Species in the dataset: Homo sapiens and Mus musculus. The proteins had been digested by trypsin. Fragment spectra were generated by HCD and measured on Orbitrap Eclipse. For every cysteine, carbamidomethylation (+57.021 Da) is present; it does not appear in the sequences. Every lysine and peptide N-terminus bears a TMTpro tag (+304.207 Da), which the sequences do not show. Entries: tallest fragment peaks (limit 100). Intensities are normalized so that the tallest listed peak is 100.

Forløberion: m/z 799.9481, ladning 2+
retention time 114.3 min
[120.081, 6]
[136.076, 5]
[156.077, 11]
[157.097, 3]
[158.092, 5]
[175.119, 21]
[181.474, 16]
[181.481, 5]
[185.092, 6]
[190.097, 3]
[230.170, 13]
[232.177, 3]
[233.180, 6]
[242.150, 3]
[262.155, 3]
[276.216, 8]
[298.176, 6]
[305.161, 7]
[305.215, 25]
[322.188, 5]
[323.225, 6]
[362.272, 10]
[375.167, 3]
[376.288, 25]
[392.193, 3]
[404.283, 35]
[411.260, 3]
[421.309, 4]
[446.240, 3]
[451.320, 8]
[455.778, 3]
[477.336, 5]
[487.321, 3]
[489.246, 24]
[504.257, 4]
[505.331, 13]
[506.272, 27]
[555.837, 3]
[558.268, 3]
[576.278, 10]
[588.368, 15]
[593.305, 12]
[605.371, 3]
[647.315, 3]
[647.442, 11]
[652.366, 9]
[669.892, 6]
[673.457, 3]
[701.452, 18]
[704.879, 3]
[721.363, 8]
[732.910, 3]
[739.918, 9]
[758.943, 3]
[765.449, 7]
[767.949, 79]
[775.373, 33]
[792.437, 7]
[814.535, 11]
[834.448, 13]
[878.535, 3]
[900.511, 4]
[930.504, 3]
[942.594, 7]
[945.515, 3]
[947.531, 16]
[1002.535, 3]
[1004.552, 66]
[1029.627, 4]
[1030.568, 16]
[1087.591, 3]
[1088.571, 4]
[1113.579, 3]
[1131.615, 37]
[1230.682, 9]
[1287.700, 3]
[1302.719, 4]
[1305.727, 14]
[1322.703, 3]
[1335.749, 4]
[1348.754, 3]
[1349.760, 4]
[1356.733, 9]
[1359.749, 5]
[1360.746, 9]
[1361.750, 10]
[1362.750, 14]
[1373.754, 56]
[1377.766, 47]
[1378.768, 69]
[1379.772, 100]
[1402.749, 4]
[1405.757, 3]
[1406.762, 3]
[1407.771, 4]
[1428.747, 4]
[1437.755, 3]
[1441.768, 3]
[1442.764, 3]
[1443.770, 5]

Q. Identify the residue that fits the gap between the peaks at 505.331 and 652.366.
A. Measured gap 147.035 versus residue mass 147.035: a match to methionine (M) with oxidation.

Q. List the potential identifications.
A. VTM(+15.99)ILQSPSFR
Confidence: 99%

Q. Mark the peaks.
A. imm. F (120.081); y1-17 (158.092); y1 (175.119); y2-17 (305.161); cleaved tag (305.215); y2 (322.188); a1 (376.288); y3-17 (392.193); b1 (404.283); a2 (477.336); b2-18 (487.321); y4-17 (489.246); b2 (505.331); y4 (506.272); y5-17 (576.278); b3-64 (588.368); y5 (593.305); b3 (652.366); b4-64 (701.452); y6 (721.363); b4 (765.449); p-64^2 (767.949); b5-64 (814.535); y7 (834.448); b5 (878.535); y8-17 (930.504); b6-64 (942.594); y8 (947.531); b7-64 (1029.627); y9-64 (1030.568); y10-64 (1131.615); b10-18 (1406.762); b10-18 13C (1407.771)

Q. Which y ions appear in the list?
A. y1, y2, y4, y5, y6, y7 and y8.

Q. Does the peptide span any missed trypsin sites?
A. The peptide contains none.